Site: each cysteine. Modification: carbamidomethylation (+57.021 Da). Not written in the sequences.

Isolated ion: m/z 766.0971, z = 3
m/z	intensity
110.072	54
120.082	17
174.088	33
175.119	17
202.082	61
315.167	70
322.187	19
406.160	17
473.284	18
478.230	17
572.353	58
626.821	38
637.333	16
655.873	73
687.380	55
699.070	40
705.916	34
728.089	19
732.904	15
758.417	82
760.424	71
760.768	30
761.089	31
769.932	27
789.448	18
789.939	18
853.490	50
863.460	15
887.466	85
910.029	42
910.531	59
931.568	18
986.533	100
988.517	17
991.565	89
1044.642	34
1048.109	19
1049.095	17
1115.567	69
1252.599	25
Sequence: FTTLQKIVLHEVEADVAQVR
How sure: 95%
Alternatives: FTTQLKIVLHEVEADVAQVR, 5%
Intensity explained: 57% | Bonds covered: 13 of 19 | Precursor neutral mass: 2295.269 Da
Peak identities (best match):
110.07,imm H
120.08,imm F
175.12,y1
473.28,y4
572.35,y5
626.82,y11^2
655.87,b11^2
687.38,y6
732.90,y13^2
758.42,y7
760.42,precursor-NH3^3
769.93,b13^2
789.45,y14^2
853.49,y15^2
887.47,y8
931.57,b8
986.53,y9
1044.64,b9
1115.57,y10

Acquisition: Source organism: Homo sapiens. MS/MS fragmentation: HCD.